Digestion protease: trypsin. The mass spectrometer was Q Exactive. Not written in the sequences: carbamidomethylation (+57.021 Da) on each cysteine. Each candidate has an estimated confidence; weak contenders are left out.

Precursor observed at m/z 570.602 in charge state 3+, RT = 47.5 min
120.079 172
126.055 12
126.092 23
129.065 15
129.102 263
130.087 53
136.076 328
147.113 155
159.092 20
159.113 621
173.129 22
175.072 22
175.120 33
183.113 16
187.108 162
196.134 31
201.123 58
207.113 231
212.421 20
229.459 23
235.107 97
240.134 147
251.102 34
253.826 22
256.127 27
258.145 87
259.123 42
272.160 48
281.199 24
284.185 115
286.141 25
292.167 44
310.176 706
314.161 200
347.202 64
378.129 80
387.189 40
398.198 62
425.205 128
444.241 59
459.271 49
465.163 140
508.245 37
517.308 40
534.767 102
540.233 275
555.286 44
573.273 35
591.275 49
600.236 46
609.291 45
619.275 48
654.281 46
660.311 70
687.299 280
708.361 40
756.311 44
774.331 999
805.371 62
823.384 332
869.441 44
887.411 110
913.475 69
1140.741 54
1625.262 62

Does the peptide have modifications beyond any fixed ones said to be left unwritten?
Modifications to report: none.

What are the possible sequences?
SVEKESYLSFDDYK (prob. 0.99)

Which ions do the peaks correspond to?
774.331 [y6] | 310.176 [y2] | 159.113 [a2] | 823.384 [b7] | 136.076 [imm Y] | 687.299 [y5] | 540.233 [y4] | 129.102 [y1-H2O] | 207.113 [SF-CO internal] | 120.079 [imm F] | 187.108 [b2] | 147.113 [y1] | 240.134 [EK-H2O internal] | 465.163 [SFDD internal] | 425.205 [y3] | 887.411 [y7] | 235.107 [SF internal] | 258.145 [EK internal] | 378.129 [FDD internal] | 660.311 [b6] | 805.371 [b7-H2O] | 444.241 [b4] | 201.123 [LS internal] | 130.087 [y1-NH3] | 555.286 [b5-H2O] | 756.311 [y6-H2O] | 292.167 [y2-H2O] | 387.189 [EKE internal] | 251.102 [SY internal] | 173.129 [LS-CO internal] | 183.113 [LS-H2O internal]

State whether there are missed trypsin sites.
Yes; the enzyme missed 1, after K4.

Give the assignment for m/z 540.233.
For m/z 540.233, the assignment is y4: the last 4 residues (DDYK), charge 1+.